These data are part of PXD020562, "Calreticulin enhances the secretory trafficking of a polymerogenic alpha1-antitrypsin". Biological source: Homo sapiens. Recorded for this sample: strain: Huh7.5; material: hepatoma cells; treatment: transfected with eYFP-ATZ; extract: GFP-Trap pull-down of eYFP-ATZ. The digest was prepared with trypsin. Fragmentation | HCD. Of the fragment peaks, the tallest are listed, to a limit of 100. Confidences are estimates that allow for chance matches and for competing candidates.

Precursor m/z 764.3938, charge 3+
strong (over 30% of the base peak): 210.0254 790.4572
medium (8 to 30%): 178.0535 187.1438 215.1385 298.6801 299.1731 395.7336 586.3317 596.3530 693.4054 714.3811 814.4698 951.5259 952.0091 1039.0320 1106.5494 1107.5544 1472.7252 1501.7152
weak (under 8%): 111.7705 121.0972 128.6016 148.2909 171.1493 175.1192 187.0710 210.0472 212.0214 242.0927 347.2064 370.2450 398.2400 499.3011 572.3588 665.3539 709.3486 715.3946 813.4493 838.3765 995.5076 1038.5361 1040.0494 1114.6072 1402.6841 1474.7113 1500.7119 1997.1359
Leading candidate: TLSSPSN[Deamidated]RPSGETSVPPPPAVGR, likely, 70% or another sequence or form, unlikely, 30%
Annotated peaks: 175.1192 is y(1); 187.1438 is a(2); 215.1385 is b(2); 298.6801 is y(6)++; 347.2064 is y(7)++; 395.7336 is y(8)++; 499.3011 is y(5); 596.3530 is y(6); 693.4054 is y(7); 790.4572 is y(8); 995.5076 is y(20)++; 1501.7152 is b(15)